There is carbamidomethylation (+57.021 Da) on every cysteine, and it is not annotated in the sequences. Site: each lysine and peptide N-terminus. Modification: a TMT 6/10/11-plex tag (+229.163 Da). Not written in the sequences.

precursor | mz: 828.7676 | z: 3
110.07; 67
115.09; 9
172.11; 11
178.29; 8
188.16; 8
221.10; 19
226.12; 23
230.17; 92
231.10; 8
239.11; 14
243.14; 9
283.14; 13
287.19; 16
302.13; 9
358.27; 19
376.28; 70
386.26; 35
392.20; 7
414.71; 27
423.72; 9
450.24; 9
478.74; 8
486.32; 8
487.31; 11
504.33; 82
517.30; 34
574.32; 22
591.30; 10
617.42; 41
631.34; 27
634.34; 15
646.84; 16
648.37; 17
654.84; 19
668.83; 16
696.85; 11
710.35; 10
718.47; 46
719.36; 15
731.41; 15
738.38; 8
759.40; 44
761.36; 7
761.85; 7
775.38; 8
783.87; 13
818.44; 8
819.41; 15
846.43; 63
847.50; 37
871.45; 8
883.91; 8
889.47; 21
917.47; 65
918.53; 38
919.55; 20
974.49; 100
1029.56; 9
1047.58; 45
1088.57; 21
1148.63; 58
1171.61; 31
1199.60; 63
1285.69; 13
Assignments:
- y1+ +K, 376.28
- y2+ +Q, 504.33
- y3+ +I, 617.42
- y4+ +T, 718.47
- y5+ +E, 847.50
- y7+ +EA, 1047.58
- y8+ +T, 1148.63
- y9+ +H, 1285.69
- b1+ +G, 287.19
- b2+ +V, 386.26
- b3+ +M, 517.30
- b4+ +G, 574.32
- b5+ +G, 631.34
- b6+ +Q, 759.40
- b7+ +S, 846.43
- b8+ +A, 917.47
- b9+ +G, 974.49
- b11+ +PQ, 1199.60
- b12++ +H, 668.83
- b13++ +T, 719.36
- b14++ +E, 783.87
- b16++ +AE, 883.91
- y2-H2O+, 486.32
- y2-NH3+, 487.31
- y7-H2O+, 1029.56
- y9-H2O++, 634.34
- b13-H2O++, 710.35
- a2+, 358.27
- a6+, 731.41
- a8+, 889.47
- a11+, 1171.61
- internal-HT-H2O, 221.10
- internal-PQ, 226.12
- internal-TE, 231.10
- internal-HT, 239.11
- internal-GPQ, 283.14
- internal-TEA, 302.13
- imm(H), 110.07
- tag ion, 230.17
ID: GVMGGQSAGPQHTEAETIQK [high, 99%]
Share of listed intensity explained: 80%
Bonds covered: 18 of 19
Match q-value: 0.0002
Precursor neutral mass: 2483.281 Da

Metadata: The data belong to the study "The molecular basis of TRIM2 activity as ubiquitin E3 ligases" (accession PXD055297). Species listed for the study: Homo sapiens and Mus musculus. Recorded for this sample: method: TMT isobaric labelling, high pH reversed-phase fractionation, nanoLC-MS/MS DDA; fraction: fraction 10. Proteolysis: trypsin. Fragmentation method: HCD.